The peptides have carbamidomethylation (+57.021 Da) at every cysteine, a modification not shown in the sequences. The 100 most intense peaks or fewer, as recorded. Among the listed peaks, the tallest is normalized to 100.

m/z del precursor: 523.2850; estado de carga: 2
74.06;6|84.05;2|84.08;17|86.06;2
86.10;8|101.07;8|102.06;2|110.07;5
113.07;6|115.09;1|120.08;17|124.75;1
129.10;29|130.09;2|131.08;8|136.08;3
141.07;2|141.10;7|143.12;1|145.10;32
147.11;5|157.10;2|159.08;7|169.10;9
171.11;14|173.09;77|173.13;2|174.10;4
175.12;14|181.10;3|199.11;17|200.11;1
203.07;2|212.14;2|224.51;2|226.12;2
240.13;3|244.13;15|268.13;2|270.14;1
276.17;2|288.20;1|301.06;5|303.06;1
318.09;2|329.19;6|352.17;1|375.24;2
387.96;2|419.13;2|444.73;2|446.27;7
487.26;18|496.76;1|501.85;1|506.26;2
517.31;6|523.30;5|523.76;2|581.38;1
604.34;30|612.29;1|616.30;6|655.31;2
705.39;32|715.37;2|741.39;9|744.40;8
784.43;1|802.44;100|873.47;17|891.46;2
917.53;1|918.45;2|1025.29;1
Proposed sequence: TAAPTSAASLR
P(correct): 99%
Modifications: none
Formula: C43H76N14O16
Theoretical neutral mass: 1044.5564 Da
Error: -0.9 ppm
Cleavages seen: 9 of 10
Observed mass: 1044.555 Da
Order not shown by the fragments: T1-A2
Annotated peaks: 74.06 a1; 86.10 L/I immonium; 131.08 int SA-CO; 141.07 int SA-H2O; 141.10 int AP-CO; 145.10 a2; 159.08 int SA; 169.10 int AP; 171.11 int PT-CO; 173.09 b2; 174.10 b2 isotope; 175.12 y1; 181.10 int PT-H2O; 199.11 int PT; 200.11 int PT isotope; 226.12 b3-H2O; 240.13 int AAP; 244.13 b3; 270.14 int APT; 288.20 y2; 375.24 y3; 446.27 y4; 517.31 y5; 604.34 y6; 705.39 y7; 784.43 y8-H2O; 802.44 y8; 873.47 y9

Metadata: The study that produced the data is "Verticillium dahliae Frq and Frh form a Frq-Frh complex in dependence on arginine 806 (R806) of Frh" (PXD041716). The sample was obtained from Verticillium dahliae JR2. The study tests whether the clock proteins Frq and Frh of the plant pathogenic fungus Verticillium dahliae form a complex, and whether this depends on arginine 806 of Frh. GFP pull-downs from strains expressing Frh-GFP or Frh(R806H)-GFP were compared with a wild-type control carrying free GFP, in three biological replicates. Sample conditions: strain: JR2; material: mycelium; medium: simulated xylem medium; time: 2 days; extract: GFP pull-down eluate. enzyme=trypsin. Analysis was carried out on Q Exactive HF. Multiply charged fragments may be listed at their singly charged m/z, since the data were charge-deconvoluted.